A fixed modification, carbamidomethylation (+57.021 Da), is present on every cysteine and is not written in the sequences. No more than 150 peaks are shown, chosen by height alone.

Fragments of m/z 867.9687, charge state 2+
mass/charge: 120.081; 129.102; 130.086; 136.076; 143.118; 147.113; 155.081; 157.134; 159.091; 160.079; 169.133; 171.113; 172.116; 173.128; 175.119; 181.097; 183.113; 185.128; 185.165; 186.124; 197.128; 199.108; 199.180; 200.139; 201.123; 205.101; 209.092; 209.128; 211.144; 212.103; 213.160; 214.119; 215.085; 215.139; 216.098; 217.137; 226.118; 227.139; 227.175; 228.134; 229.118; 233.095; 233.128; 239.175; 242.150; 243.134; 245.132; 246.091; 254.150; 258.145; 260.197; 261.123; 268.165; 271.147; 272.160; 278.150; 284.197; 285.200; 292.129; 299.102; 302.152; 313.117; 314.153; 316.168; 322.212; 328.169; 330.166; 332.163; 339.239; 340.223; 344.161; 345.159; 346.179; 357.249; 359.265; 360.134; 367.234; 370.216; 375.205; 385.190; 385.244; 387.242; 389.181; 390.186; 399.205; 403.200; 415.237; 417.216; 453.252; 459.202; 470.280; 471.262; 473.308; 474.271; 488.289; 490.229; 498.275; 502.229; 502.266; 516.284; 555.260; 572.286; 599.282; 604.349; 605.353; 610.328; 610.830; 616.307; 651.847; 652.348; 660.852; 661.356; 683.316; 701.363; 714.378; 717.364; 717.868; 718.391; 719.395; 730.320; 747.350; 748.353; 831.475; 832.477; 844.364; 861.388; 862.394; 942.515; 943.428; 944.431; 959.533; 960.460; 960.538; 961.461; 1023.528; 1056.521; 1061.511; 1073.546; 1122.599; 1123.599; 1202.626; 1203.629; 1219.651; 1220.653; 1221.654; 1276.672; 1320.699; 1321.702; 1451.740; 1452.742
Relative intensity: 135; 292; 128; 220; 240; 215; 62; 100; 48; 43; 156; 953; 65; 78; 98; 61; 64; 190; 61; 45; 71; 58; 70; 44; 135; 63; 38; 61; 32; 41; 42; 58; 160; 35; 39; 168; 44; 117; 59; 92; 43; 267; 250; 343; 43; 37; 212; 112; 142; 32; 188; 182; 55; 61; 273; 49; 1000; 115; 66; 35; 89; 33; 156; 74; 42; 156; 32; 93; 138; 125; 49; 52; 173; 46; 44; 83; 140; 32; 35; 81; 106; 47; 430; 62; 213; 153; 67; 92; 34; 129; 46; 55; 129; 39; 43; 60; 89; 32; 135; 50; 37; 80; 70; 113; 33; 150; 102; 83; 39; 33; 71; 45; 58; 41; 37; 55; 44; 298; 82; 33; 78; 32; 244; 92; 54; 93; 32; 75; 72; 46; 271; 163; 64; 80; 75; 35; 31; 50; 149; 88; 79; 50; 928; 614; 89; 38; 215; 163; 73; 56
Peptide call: VALMTPYQINMNVIK
Reliability: 99%
Modifications: none
Molecular formula: C78H131N19O21S2
Error: +1.2 ppm
Explained intensity: 69%
Bonds covered: 13 of 14
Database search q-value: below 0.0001
Neutral mass: 1733.923 Da
Fragment matches: y1 = 147.113 | y2 = 260.197 | y3 = 359.265 | y4 = 473.308 | y5 = 604.349 | y6 = 718.391 | y7 = 831.475 | y8 = 959.533 | y9 = 1122.599 | y10 = 1219.651 | y10++ = 610.328 | y11 = 1320.699 | y11++ = 660.852 | y12 = 1451.740 | b2 = 171.113 | b3 = 284.197 | b4 = 415.237 | b5 = 516.284 | y1-H2O = 129.102 | y1-NH3 = 130.086 | y6-NH3 = 701.363 | y8-NH3 = 942.515 | y10-NH3 = 1202.626 | y11-H2O++ = 651.847 | y12-H2O++ = 717.364 | b5-H2O = 498.275 | a2 = 143.118 | a4 = 387.242 | a5 = 488.289 | internal AL-CO = 157.134 | internal TP-H2O = 181.097 | internal AL = 185.128 | internal VI-CO = 185.165 | internal NV-CO = 186.124 | internal TP = 199.108 | internal IN-CO = 200.139 | internal MT-CO = 205.101 | internal VI = 213.160 | internal NV = 214.119 | internal MT-H2O = 215.085 | internal LM-CO = 217.137 | internal IN = 228.134 | internal MT = 233.095 | internal PY-CO = 233.128 | internal QI = 242.150 | internal LM = 245.132 | internal NM = 246.091 | internal PY = 261.123 | internal YQ = 292.129 | internal ALM = 316.168 | internal LMT-H2O = 328.169 | internal MNV = 345.159 | internal LMT = 346.179 | internal NMN = 360.134 | internal PYQ = 389.181 | internal ALMT = 417.216 | internal NMNV = 459.202 | internal TPYQ = 490.229 | internal PYQI = 502.266 | internal PYQIN = 616.307 | internal PYQINM = 747.350 | Imm-Y = 136.076 | b2 isotope = 172.116 | b3 isotope = 285.200 | internal PYQ isotope = 390.186 | y5 isotope = 605.353 | y10++ isotope = 610.830 | y11-H2O++ isotope = 652.348 | y11++ isotope = 661.356 | y12-H2O++ isotope = 717.868 | y6 isotope = 719.395 | internal PYQINM isotope = 748.353 | y7 isotope = 832.477 | y8 isotope = 960.538 | y9 isotope = 1123.599 | y10-NH3 isotope = 1203.629 | y10 isotope = 1220.653 | y10 2nd isotope = 1221.654 | y11 isotope = 1321.702 | y12 isotope = 1452.742

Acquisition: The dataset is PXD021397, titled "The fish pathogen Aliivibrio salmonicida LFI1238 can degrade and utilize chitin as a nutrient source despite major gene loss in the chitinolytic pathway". The biological material was derived from Aliivibrio salmonicida LFI1238. Recorded for this sample: strain: LFI1238; medium: minimal medium with 1% beta-chitin as sole carbon source; time: mid-exponential phase. Digest: trypsin. Tandem mass spectra were obtained on Q Exactive by means of HCD fragmentation.